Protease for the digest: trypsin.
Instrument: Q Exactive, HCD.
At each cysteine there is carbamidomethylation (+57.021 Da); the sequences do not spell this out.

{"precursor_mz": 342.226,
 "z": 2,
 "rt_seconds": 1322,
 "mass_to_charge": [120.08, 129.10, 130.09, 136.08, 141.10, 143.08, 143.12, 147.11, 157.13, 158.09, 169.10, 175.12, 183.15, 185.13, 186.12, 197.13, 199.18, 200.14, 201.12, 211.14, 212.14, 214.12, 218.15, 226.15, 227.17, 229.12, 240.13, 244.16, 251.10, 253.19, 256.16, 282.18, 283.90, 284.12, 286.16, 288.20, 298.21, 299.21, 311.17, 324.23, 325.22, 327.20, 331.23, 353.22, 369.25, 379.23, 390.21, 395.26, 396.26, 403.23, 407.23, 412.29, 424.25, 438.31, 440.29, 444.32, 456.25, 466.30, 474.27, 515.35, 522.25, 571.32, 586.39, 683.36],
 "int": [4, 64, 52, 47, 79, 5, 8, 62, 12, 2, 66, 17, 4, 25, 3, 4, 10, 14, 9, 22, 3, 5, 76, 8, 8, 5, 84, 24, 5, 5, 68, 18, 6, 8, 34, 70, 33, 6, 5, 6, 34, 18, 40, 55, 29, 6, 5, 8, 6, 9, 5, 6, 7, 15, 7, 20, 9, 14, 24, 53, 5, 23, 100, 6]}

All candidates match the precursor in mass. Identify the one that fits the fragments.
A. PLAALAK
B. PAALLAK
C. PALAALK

Best fit: B

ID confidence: 99%
Identified fragments: 147.11 = y1, 218.15 = y2, 331.23 = y3, 444.32 = y4, 515.35 = y5, 586.39 = y6, 169.10 = b2, 240.13 = b3, 353.22 = b4, 466.30 = b5, 129.10 = y1-H2O, 130.09 = y1-NH3, 200.14 = y2-H2O, 201.12 = y2-NH3, 141.10 = a2, 212.14 = a3, 325.22 = a4, 438.31 = a5, 143.08 = AA internal, 157.13 = AL-CO internal, 185.13 = AL internal, 199.18 = LL-CO internal, 227.17 = LL internal, 256.16 = AAL internal, 298.21 = ALL internal, 369.25 = AALL internal